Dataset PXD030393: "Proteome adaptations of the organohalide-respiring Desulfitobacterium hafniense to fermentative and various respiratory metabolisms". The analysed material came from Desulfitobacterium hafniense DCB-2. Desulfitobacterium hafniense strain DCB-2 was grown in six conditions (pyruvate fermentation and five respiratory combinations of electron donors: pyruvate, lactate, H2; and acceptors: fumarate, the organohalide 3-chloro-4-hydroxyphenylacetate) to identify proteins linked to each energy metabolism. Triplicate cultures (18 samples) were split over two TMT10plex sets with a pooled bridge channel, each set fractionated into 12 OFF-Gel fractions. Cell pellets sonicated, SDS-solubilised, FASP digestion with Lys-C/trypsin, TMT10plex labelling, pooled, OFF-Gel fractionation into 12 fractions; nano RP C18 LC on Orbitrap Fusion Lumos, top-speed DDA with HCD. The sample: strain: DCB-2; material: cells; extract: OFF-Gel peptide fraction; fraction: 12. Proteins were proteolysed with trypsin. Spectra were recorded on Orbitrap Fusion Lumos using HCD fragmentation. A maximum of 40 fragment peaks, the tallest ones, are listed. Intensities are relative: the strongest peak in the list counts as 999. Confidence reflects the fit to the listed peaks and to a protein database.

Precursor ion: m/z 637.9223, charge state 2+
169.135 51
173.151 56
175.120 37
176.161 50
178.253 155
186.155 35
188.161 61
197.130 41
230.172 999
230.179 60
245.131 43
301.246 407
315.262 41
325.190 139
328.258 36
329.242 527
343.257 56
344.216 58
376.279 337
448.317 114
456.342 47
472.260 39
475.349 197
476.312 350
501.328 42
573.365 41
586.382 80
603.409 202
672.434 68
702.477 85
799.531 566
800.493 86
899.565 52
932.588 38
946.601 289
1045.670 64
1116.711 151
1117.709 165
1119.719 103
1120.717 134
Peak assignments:
| m/z | ion |
|---|---|
| 376.28 | y1 +K(+229.16) |
| 475.35 | y2 +V |
| 603.41 | y3 +Q |
| 702.48 | y4 +V |
| 799.53 | y5 +P |
| 946.60 | y6 +F |
| 329.24 | b1 +(+229.16)-V |
| 476.31 | b2 +F |
| 573.37 | b3 +P |
| 672.43 | b4 +V |
| 800.49 | b5 +Q |
| 899.57 | b6 +V |
| 586.38 | y3-NH3 |
| 301.25 | a1 |
| 448.32 | a2 |
| 169.14 | internal-PV-CO |
| 197.13 | internal-PV |
| 245.13 | internal-FP |
| 325.19 | internal-PVQ |
| 472.26 | internal-FPVQ |
| 230.17 | cleaved tag |
Sequences that fit:
  (+229.16)-VFPVQVK(+229.16): 0.99
Calculated mass: 1273.8164 Da | Precursor error: +10.7 ppm | Source protein: 4,4'-diaponeurosporenoate glycosyltransferase (Dhaf_3860, B8FS88) | Taxon: Desulfitobacterium hafniense | Observed mass: 1273.830 Da